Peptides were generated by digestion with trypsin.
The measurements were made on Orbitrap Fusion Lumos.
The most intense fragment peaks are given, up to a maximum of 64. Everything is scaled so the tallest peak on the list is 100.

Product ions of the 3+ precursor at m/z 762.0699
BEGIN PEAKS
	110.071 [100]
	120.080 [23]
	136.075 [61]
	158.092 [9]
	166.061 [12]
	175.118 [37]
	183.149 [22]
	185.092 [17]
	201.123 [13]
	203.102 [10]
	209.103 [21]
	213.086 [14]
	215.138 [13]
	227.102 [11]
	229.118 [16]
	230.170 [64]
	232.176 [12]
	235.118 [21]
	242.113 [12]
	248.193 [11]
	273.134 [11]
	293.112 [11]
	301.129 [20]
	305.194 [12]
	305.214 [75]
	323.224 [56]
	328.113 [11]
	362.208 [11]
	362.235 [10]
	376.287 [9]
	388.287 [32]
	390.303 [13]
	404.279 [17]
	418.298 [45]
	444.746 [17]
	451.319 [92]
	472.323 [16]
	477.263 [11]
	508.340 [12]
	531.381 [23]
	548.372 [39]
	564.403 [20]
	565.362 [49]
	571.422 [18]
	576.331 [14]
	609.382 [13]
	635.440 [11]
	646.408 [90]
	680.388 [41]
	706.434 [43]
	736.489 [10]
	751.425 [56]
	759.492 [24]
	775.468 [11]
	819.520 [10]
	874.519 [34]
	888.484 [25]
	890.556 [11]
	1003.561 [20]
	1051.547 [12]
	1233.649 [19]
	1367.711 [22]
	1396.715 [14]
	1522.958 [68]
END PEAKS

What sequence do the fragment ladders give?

Charge 3+ and m/z 762.0699 put the neutral mass of the precursor at 2283.188 Da.

The y ladder begins at 19.018 (water plus a proton) and is read from the C-terminus:
y1 451.319: +432.301 = K(+304.21)
y2 508.340: +57.021 = G
y3 565.362: +57.022 = G
y4 680.388: +115.026 = D
y5 751.425: +71.037 = A
y6 888.484: +137.059 = H
y7 1051.547: +163.063 = Y
Between the last y ion and the whole peptide (MH+): 1232.65 = a gap that this step does not resolve

b ladder, read from the N-terminal end, beginning with a proton (1.007):
b1 418.298: +417.291 = L/I with the terminal +304.21
b2 531.381: +113.083 = L/I
b3 646.408: +115.027 = D
b4 759.492: +113.084 = L/I
b5 874.519: +115.027 = D
b6 1003.561: +129.042 = E
b8 1233.649: +230.088 = possibly E + T (order not shown)
b9 1396.715: +163.066 = Y

What the steps support is [TMTpro]-LLDLDE(230.088 Da)YHADGGK[TMTpro]; they leave the rest open. L is written for L/I.

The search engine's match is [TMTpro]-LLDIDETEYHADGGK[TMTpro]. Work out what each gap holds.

230.088 Da is TE, whose residues add up to 230.090.
The peptide's calculated mass is 2283.188 Da.

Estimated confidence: 99%
Peak annotations: 451.32 (y1), 508.34 (y2), 565.36 (y3), 680.39 (y4), 751.43 (y5), 888.48 (y6), 444.75 (y6^2+), 1051.55 (y7), 418.30 (b1), 531.38 (b2), 646.41 (b3), 759.49 (b4), 874.52 (b5), 1003.56 (b6), 1233.65 (b8), 1396.72 (b9), 390.30 (a1), 201.12 (internal LD-CO), 209.10 (internal HA), 229.12 (internal LD), 273.13 (internal YH-CO), 293.11 (internal EY), 301.13 (internal YH), 110.07 (immonium H), 136.08 (immonium Y), 305.21 (whole tag)